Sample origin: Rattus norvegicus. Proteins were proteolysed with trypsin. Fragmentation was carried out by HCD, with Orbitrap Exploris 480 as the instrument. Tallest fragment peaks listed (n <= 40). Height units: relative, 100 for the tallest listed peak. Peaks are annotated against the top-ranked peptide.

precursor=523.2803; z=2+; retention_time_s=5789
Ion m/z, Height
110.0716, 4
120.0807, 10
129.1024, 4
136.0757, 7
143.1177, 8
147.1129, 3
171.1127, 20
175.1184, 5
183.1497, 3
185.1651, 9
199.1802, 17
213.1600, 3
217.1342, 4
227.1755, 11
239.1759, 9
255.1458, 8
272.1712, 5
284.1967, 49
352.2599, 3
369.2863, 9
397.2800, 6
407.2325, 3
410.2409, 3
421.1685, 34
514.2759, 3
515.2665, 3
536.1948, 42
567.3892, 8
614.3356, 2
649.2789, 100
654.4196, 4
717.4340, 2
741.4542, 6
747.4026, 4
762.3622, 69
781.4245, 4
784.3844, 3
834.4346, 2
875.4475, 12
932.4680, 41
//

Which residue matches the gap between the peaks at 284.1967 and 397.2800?
The difference is 113.0833, which corresponds to leucine or isoleucine (L/I), residue mass 113.0841.

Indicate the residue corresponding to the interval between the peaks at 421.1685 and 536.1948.
Difference 115.0263, in line with aspartate (D) (residue mass 115.0269).

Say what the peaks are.
175.1184 -> y1 +R, 272.1712 -> y2 +P, 421.1685 -> y3 +C[+45.9877], 536.1948 -> y4 +D, 649.2789 -> y5 +L, 762.3622 -> y6 +L, 875.4475 -> y7 +L, 932.4680 -> y8 +G, 171.1127 -> b2 +LG, 284.1967 -> b3 +L, 397.2800 -> b4 +L, 255.1458 -> y2-NH3, 143.1177 -> a2, 369.2863 -> a4, 514.2759 -> p-H2O²⁺, 199.1802 -> int. LL-CO, 227.1755 -> int. LL

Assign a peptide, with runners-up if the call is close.
LGLLLDC[+45.9877]PR (confidence 99%)